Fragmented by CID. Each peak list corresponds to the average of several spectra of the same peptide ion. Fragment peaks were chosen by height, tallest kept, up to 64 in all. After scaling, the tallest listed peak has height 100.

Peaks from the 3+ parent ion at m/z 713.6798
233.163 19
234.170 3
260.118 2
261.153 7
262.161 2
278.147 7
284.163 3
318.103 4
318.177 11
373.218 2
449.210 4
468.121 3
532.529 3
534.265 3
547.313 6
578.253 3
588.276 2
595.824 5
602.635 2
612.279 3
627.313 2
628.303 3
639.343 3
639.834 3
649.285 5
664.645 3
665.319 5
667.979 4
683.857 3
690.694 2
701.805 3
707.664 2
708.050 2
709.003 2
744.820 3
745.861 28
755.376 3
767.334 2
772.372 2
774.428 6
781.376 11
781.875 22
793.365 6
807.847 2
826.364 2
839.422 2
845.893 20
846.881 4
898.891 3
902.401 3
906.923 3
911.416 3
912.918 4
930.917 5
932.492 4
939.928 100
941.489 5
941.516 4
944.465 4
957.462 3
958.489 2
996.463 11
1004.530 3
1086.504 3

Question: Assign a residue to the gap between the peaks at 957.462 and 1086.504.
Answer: The peaks are 129.042 apart, matching glutamate (E) with residue mass 129.043.

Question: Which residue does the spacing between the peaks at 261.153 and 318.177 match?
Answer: The difference is 57.024, which corresponds to glycine (G), residue mass 57.021.

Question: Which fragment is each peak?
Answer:
278.15: y2
755.38: y6
957.46: y8
1086.50: y9
612.28: y10 2+
745.86: y13 2+
781.38: y14 2+
845.89: y15 2+
911.42: y16 2+
939.93: y17 2+
996.46: y18 2+
664.65: y18 3+
261.15: b2
318.18: b3
449.21: b4
578.25: b5
649.29: b6
373.22: y3-H2O
772.37: y14-H2O 2+
902.40: y16-H2O 2+
930.92: y17-H2O 2+
233.16: a2
707.66: p-H2O 3+
318.10: int GME
534.27: int PGIHE
234.17: a2 13C
262.16: b2 13C

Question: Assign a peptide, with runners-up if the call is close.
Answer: FIGMEAPGIHETTYNSIMK - very high